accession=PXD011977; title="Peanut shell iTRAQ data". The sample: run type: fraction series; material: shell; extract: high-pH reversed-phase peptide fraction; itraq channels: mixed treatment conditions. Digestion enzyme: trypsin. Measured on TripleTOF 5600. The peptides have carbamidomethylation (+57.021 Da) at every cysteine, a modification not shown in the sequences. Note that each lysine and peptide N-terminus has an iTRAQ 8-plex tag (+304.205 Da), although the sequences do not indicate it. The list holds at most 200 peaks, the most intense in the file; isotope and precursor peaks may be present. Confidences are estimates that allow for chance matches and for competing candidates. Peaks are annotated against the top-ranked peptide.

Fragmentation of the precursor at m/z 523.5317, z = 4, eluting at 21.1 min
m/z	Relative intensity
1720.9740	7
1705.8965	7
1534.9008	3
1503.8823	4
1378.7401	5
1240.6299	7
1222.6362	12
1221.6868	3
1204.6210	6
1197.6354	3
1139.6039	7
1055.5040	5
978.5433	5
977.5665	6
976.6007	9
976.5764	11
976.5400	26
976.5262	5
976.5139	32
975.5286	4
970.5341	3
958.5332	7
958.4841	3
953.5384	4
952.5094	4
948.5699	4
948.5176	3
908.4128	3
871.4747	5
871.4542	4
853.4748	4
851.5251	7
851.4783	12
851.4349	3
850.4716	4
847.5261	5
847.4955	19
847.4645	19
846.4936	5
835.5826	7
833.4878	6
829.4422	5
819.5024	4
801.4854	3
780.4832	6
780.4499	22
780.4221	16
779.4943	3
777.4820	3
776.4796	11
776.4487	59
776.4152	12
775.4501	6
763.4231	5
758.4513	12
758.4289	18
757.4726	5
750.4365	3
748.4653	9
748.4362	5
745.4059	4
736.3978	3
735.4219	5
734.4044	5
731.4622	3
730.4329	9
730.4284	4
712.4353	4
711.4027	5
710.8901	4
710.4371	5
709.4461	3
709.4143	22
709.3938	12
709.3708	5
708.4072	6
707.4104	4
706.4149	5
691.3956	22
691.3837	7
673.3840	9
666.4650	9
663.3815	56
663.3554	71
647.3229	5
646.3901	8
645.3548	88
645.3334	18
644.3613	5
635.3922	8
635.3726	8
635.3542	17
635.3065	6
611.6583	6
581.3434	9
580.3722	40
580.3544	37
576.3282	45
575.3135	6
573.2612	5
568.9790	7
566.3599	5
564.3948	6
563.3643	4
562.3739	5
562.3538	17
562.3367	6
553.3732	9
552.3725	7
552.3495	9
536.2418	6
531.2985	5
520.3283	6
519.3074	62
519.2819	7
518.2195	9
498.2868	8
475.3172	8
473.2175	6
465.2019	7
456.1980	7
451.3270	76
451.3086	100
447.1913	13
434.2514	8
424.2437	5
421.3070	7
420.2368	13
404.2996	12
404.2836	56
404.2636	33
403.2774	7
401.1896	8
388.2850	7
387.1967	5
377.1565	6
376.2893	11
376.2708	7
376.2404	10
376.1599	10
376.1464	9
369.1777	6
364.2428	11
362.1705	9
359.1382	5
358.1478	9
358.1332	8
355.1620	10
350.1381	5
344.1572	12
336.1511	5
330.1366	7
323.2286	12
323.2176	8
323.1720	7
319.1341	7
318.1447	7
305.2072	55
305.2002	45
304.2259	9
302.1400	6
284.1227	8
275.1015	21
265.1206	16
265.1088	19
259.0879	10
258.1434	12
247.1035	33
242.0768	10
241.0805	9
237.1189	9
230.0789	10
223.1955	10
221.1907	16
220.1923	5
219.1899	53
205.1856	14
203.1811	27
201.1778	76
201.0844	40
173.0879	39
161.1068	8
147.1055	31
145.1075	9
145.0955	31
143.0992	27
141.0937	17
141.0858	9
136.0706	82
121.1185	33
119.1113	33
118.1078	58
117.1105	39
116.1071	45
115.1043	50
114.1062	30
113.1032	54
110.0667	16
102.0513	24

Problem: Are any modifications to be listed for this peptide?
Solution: Affirmative: deamidation on N2.

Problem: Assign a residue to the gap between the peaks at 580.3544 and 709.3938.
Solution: Peak-to-peak difference 129.0394; matches glutamate (E), residue mass 129.0426.

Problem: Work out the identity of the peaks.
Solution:
451.3270	y1 +K
580.3544	y2 +E
709.3938	y3 +E
780.4499	y4 +A
851.4783	y5 +A
952.5094	y6 +T
404.2836	b1 +V
519.3074	b2 +N(+0.98)
576.3282	b3 +G
663.3554	b4 +S
776.4487	b5 +L
847.4955	b6 +A
976.5139	b7 +E
1139.6039	b8 +Y
1240.6299	b9 +T
562.3538	y2-H2O
691.3956	y3-H2O
763.4231	y4-NH3
645.3548	b4-H2O
758.4289	b5-H2O
958.5332	b7-H2O
1222.6362	b9-H2O
376.2893	a1
519.2819	precursor-NH3(4+)
258.1434	internal GSL
113.1032	reporter
114.1062	reporter
115.1043	reporter
116.1071	reporter
117.1105	reporter
118.1078	reporter
119.1113	reporter
121.1185	reporter

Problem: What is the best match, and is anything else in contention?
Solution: VN(+0.98)GSLAEYTAAEEK, 0.99

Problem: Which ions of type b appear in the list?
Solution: b1, b2, b3, b4, b5, b6, b7, b8 and b9.

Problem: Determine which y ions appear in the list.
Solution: y1, y2, y3, y4, y5 and y6.

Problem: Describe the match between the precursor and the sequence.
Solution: The mass error is -0.8 ppm, as the calculated m/z is 523.5321.

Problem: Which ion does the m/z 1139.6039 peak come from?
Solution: The peak at m/z 1139.6039 comes from b8, that is, the first 8 residues (VNGSLAEY), charge 1+.